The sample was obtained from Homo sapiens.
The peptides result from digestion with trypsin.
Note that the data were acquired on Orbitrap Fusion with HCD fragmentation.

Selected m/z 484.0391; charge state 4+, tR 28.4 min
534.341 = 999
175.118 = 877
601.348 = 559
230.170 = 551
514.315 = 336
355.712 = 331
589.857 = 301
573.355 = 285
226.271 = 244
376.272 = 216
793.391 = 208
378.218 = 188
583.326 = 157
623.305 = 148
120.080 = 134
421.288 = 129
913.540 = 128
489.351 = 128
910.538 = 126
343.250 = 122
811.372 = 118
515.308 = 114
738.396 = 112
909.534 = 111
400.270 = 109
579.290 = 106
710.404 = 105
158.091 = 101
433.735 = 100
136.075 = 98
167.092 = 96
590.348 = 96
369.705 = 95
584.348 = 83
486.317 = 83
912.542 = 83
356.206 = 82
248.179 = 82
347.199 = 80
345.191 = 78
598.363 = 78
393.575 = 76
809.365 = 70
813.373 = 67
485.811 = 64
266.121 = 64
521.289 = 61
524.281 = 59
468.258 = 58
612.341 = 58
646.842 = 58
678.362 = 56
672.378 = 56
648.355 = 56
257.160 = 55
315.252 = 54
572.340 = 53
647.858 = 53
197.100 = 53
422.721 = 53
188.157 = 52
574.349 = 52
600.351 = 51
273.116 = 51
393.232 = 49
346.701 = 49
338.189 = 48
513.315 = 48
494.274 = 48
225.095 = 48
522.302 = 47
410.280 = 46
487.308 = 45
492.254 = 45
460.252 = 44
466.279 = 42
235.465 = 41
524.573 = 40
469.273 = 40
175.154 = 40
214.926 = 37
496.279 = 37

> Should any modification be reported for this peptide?
Yes, the peptide has a TMT 6/10/11-plex tag on the N-terminus and a TMT 6/10/11-plex tag on K9.

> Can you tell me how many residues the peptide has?
It has 13 residues.

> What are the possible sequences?
  [+229.1629]-LGNSHQPEK[+229.1629]PLVR (0.99)

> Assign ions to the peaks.
158.091 y1-NH3
175.118 y1
197.100 internal SH-CO
225.095 internal SH
230.170 tag ion
257.160 y2-NH3
266.121 internal HQ
315.252 a1
343.250 b1
369.705 b5²⁺
400.270 b2
421.288 y5²⁺
433.735 b6²⁺
485.811 y6²⁺
486.317 a3
514.315 b3
534.341 y7²⁺
583.326 b4-H2O
589.857 y8-NH3²⁺
598.363 y8²⁺
601.348 b4
710.404 y10²⁺
738.396 b5

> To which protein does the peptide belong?
Double-strand break repair protein MRE11 (MRE11, P49959), residues 352 to 364.